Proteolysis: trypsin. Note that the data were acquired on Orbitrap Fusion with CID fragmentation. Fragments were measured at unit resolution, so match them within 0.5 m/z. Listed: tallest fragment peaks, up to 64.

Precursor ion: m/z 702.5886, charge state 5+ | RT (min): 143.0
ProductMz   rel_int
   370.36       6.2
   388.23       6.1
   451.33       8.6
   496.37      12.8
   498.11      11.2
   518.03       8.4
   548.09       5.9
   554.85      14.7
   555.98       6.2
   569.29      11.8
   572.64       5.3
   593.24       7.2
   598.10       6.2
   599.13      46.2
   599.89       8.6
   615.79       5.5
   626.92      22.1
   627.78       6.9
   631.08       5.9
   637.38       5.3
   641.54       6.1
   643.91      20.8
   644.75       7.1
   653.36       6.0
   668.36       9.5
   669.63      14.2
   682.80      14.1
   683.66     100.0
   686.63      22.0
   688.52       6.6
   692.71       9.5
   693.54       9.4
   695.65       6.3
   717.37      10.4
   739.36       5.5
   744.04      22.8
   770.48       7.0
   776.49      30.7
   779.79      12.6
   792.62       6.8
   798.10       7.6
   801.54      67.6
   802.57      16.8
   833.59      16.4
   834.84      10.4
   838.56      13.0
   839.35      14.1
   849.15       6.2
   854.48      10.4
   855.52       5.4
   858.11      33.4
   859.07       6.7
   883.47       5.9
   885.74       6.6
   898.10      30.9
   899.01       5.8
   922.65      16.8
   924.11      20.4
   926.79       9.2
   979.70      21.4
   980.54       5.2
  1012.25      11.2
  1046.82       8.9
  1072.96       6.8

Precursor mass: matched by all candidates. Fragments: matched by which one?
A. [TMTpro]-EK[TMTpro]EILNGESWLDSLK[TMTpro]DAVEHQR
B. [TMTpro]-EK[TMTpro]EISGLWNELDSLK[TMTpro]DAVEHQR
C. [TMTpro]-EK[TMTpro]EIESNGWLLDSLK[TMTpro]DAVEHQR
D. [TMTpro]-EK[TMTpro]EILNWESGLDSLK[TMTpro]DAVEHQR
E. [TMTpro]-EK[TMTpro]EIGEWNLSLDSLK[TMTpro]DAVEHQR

Answer: B

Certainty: near certain, 99%
Fragment ions:
370.36  y(6)++
554.85  b(4)++
569.29  y(4)
626.92  b(6)++
643.91  y(8)++
668.36  y(5)
683.66  b(7)++
739.36  y(6)
744.04  y(10)++
776.49  b(8)++
801.54  y(11)++
833.59  b(9)++
838.56  a(2)
854.48  y(7)
855.52  y(7) isotope
858.11  y(12)++
898.10  b(10)++
922.65  y(13)++
979.70  y(14)++
1012.25  b(12)++